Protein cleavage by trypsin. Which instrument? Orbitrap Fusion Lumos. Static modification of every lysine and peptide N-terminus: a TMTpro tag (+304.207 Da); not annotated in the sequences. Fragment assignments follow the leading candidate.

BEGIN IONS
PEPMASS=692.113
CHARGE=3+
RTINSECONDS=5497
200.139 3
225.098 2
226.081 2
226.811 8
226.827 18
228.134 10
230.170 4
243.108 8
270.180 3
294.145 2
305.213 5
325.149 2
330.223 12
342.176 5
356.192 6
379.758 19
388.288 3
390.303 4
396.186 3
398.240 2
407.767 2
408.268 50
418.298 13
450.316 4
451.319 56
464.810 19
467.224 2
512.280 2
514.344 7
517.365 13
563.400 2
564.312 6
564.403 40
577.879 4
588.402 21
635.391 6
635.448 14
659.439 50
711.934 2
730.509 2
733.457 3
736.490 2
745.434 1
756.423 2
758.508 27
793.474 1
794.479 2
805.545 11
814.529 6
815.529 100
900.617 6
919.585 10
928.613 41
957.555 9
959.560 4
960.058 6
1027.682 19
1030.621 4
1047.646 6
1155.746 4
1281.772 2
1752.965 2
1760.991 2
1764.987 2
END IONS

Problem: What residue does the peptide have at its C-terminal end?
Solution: The residue is lysine (K).

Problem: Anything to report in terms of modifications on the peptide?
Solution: None.

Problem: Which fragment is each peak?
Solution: 451.319 -> y1+, 564.403 -> y2+, 805.545 -> y5+, 919.585 -> y6+, 1047.646 -> y7+, 418.298 -> b1+, 517.365 -> b2+, 588.402 -> b3+, 659.439 -> b4+, 758.508 -> b5+, 815.529 -> b6+, 928.613 -> b7+, 1027.682 -> b8+, 1155.746 -> b9+, 1030.621 -> y7-NH3+, 390.303 -> a1+, 730.509 -> a5+, 900.617 -> a7+, 200.139 -> internal VQ-CO, 228.134 -> internal VQ, 243.108 -> internal QN, 270.180 -> internal VGL, 342.176 -> internal VQN, 356.192 -> internal QNL, 398.240 -> internal GLVQ, 305.213 -> intact tag

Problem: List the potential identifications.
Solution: IVAAVGLVQNLGALK - 90% / VIAAVGLVQNLGALK - 5%

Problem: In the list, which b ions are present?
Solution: b1, b2, b3, b4, b5, b6, b7, b8 and b9.

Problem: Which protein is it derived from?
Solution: 3-hydroxy-3-methylglutaryl coenzyme A reductase (Bd1627, Q6MMK1), residues 350 to 364.

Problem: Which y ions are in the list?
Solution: y1, y2, y5, y6 and y7.